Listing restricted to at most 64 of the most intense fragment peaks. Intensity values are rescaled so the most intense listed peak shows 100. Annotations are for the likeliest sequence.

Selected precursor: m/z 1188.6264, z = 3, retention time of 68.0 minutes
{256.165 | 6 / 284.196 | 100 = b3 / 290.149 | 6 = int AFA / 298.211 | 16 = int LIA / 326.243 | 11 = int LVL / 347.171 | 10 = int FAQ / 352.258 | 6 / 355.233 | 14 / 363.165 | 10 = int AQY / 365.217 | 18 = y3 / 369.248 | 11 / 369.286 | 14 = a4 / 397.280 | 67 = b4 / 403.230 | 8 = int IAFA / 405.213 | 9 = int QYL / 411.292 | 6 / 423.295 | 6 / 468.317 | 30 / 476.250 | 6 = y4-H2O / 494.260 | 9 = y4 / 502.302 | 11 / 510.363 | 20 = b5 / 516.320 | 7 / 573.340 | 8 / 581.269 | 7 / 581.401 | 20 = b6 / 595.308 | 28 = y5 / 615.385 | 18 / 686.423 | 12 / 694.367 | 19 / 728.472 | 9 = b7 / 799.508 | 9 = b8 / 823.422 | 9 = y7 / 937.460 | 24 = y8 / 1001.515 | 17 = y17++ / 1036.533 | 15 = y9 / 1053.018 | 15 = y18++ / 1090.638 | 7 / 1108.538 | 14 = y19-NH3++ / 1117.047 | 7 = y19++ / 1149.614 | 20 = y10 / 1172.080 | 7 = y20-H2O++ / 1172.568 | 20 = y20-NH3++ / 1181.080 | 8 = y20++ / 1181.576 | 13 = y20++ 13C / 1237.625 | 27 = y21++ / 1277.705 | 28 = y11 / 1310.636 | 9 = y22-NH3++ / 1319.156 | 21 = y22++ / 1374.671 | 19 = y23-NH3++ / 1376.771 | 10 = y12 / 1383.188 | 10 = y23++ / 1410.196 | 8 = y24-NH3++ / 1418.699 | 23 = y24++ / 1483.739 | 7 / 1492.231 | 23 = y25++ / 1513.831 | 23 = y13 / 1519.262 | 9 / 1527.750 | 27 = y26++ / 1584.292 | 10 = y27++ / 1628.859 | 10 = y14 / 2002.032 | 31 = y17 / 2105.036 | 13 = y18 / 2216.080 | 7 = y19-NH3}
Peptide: ALVLIAFAQYLQQCPFEDHVKLVNEVTEFAK - 0.99
Modified residues: none
Molecular formula: C166H255N39O46S
Theoretical neutral mass: 3562.8534 Da
Mass error: +1.1 ppm
Share of listed intensity explained: 82%
Protein: Albumin (ALB, P02768)
Location: 45-75
Species: Homo sapiens
Residues the ladder does not order: A1-V3, P15-E17, E25-V26, F29-K31

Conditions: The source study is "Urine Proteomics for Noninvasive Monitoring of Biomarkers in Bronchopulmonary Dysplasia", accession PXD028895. The sample is from Homo sapiens. Conditions of this sample: material: urine; time: within 72 hours of birth; extract: MStern Blotting tryptic digest. Digestion enzyme: trypsin. Instrument = Q Exactive; fragmentation = HCD.